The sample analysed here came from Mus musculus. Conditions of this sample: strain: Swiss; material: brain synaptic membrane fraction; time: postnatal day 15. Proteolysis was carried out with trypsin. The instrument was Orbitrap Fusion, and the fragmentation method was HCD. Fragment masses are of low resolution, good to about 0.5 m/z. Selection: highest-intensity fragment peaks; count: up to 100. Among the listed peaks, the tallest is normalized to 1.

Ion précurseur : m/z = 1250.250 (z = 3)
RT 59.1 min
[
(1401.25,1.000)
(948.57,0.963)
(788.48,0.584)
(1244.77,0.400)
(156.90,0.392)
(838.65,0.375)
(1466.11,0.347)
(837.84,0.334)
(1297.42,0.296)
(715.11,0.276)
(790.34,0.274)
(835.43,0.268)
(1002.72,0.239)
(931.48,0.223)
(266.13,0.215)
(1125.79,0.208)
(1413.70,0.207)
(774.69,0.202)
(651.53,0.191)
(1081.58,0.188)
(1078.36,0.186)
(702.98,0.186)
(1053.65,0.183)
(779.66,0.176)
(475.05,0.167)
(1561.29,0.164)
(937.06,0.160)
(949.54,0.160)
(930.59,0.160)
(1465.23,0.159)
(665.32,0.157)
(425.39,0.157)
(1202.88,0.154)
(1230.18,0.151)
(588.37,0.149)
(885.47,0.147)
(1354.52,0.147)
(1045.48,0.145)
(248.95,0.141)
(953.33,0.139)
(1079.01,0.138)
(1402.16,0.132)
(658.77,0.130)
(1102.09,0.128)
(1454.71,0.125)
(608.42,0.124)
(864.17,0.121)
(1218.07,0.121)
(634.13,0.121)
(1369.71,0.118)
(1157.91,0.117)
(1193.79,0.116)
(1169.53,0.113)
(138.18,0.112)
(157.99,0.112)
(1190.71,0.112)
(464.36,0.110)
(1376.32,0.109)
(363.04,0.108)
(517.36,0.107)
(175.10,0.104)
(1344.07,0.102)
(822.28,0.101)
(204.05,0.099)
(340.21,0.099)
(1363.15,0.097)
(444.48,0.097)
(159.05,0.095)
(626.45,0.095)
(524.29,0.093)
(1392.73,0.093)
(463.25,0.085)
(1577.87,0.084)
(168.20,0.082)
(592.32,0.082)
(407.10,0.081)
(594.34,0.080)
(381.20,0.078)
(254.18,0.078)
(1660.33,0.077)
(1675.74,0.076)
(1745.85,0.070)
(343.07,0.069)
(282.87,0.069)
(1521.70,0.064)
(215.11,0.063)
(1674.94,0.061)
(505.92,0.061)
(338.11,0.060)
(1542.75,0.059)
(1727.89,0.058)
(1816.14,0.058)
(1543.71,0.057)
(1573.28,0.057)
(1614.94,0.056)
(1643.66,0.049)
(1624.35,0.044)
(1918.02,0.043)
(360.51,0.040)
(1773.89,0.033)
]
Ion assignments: y1 +R = 175.10; y2 +Y = 338.11; y4 +YS = 588.37; y6 +SD = 790.34; y7 +Y = 953.33; y8 +Q = 1081.58; y10 +SE = 1297.42; y11 +G = 1354.52; y13 +ST = 1542.75; y14 +T = 1643.66; y26(2+) = 1401.25; b2 +KH = 266.13; b5 +QVV = 592.32; b7 +QD = 835.43; b8 +L = 948.57; b8(2+) = 475.05; b9 +P = 1045.48; b13(2+) = 715.11; b14(2+) +F = 788.48; b15 +V = 1674.94; b15(2+) = 837.84; b20(2+) = 1053.65; b20(3+) = 702.98; y3-H2O = 407.10; b8-NH3 = 931.48; y16(2+) or b8-H2O = 930.59; b24-NH3(2+) or b24-H2O(2+) = 1218.07; b8 iso1 = 949.54; y13 iso1 = 1543.71; b15 iso1 = 1675.74
Possible sequences:
#1 KHQVVQDLPPANTFVGTGDTTSTGSEQYSDYSYR (prob. 99%)
PTMs: none
Intensity explained: 43%
Cleavages seen: 18 of 33
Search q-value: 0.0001
Neutral mass: 3747.728 Da
Residues the ladder does not order: K1-H2, Q3-V5, Q6-D7, P10-T13, G16-T20, S22-T23, S25-E26, S29-D30, Y31-S32